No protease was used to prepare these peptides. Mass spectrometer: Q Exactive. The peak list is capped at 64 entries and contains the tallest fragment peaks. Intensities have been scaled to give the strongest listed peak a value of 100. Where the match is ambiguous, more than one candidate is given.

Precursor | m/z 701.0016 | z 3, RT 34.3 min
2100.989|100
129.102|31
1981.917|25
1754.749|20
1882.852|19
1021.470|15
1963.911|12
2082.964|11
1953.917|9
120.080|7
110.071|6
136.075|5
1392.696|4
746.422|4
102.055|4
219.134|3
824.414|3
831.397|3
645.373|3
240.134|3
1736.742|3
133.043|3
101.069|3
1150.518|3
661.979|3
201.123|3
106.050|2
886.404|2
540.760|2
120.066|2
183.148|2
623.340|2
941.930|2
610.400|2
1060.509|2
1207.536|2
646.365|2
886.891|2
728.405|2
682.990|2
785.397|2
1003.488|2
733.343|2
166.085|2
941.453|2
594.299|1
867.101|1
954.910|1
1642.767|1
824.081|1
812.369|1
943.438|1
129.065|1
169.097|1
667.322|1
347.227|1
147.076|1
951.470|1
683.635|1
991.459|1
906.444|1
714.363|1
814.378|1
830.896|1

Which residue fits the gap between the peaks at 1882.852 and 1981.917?
Gap: 99.065 | Match: valine (V) | Residue mass: 99.068

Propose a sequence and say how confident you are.
1) FVREITC[Carbamidomethyl]DEGC[Carbamidomethyl]QKMKVT	0.99

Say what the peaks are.
120.07 -> y1, 219.13 -> y2, 347.23 -> y3, 951.47 -> y8, 540.76 -> y9^2, 1953.92 -> y16, 645.37 -> b5, 746.42 -> b6, 906.44 -> b7, 1021.47 -> b8, 1150.52 -> b9, 1207.54 -> b10, 812.37 -> b13^2, 1754.75 -> b14, 1882.85 -> b15, 941.93 -> b15^2, 1981.92 -> b16, 991.46 -> b16^2, 102.06 -> y1-18, 201.12 -> y2-18, 728.41 -> b6-18, 1736.74 -> b14-18, 1963.91 -> b16-18, 2100.99 -> precursor, 101.07 -> imm. Q, 120.08 -> imm. F, 133.04 -> imm. C(cam)

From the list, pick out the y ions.
y1, y2, y3, y8, y9 and y16.

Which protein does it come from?
Odorant-binding protein 1b (Obp1b, A2AEP0), residues 51 to 67 (shared; other genes: 1).

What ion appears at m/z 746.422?
The peak at m/z 746.422 is b6: the first 6 residues (FVREIT), charge 1+.